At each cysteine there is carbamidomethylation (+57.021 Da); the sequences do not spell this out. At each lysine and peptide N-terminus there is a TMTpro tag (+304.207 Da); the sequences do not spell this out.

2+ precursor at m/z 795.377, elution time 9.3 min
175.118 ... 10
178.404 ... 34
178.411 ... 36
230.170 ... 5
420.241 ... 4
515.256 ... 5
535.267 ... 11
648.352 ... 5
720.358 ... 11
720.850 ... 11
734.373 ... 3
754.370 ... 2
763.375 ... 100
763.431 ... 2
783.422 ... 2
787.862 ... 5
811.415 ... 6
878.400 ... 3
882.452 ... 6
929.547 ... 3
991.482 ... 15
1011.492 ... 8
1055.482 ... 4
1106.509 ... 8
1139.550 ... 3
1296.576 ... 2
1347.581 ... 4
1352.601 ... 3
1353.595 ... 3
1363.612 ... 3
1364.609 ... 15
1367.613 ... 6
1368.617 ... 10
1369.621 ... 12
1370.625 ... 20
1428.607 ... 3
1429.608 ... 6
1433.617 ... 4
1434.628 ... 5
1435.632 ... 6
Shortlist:
  DDLYAEQM(ox)ER (0.90)
Modified residues: oxidation on M8
Molecular formula: C60[13C]7H105N15[15N]2O25S
Calculated mass: 1588.7364 Da
Backbone bonds with an ion: 8 of 9
From protein: FACT complex subunit SPT16 (SUPT16H, Q9Y5B9)
Species: Homo sapiens
Observed mass: 1588.739 Da
Order taken from the database: M8-E9
Matched peaks: 175.118 [y1], 420.241 [b1], 515.256 [y4-CH4SO], 535.267 [b2], 648.352 [b3], 763.375 [parent-CH4SO^2], 783.422 [a4], 811.415 [b4], 878.400 [y7-CH4SO], 882.452 [b5], 991.482 [y8-CH4SO], 1011.492 [b6], 1055.482 [y8], 1106.509 [y9-CH4SO], 1139.550 [b7]

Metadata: Derived from Homo sapiens. For digestion, trypsin was used. Measured on Orbitrap Fusion Lumos (HCD).